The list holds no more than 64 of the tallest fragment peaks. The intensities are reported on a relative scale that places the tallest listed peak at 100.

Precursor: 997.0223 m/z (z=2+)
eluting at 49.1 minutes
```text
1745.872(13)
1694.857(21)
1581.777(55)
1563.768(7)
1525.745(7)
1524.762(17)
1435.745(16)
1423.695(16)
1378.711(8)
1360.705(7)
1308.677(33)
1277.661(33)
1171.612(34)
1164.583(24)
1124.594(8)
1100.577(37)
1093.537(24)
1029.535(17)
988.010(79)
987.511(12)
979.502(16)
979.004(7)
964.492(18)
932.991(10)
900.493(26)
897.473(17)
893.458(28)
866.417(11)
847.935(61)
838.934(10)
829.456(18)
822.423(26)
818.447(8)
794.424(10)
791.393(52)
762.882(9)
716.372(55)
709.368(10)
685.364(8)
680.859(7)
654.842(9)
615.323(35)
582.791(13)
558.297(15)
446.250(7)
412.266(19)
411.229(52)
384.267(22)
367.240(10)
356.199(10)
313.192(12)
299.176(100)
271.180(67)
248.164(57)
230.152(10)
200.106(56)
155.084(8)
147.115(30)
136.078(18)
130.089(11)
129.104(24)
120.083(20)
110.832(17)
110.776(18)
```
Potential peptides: {"AGAVIGTDHAAEAITGFYTK": 0.99}
Calculated mass: 1991.9953 Da
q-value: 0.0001
Protein match: NH(3)-dependent NAD(+) synthetase (nadE, A0A2X0S8M6)
Precursor neutral mass: 1992.030 Da
Order taken from the database: A1-G2
Labelled peaks: 147.115 [y1], 248.164 [y2], 411.229 [y3], 558.297 [y4], 615.323 [y5], 716.372 [y6], 829.456 [y7], 900.493 [y8], 1029.535 [y9], 1100.577 [y10], 1171.612 [y11], 1308.677 [y12], 654.842 [y12²⁺], 1423.695 [y13], 1524.762 [y14], 762.882 [y14²⁺], 1581.777 [y15], 791.393 [y15²⁺], 1694.857 [y16], 847.935 [y16²⁺], 897.473 [y17²⁺], 932.991 [y18²⁺], 200.106 [b3], 299.176 [b4], 412.266 [b5], 685.364 [b8], 822.423 [b9], 893.458 [b10], 964.492 [b11], 1093.537 [b12], 1164.583 [b13], 582.791 [b13²⁺], 1277.661 [b14], 1378.711 [b15], 1435.745 [b16], 1745.872 [b18], 129.104 [y1-H2O], 130.089 [y1-NH3], 230.152 [y2-H2O], 1563.768 [y15-H2O], 838.934 [y16-H2O²⁺], 1360.705 [b15-H2O], 680.859 [b15-H2O²⁺], 709.368 [b16-H2O²⁺], 271.180 [a4], 384.267 [a5], 794.424 [a9], 988.010 [prec-H2O²⁺], 120.083 [Imm-F], 136.078 [Imm-Y]

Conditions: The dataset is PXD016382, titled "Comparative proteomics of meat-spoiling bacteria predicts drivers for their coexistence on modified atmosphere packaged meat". Digestion was done with trypsin. MS/MS on Q Exactive HF-X, fragmentation by HCD.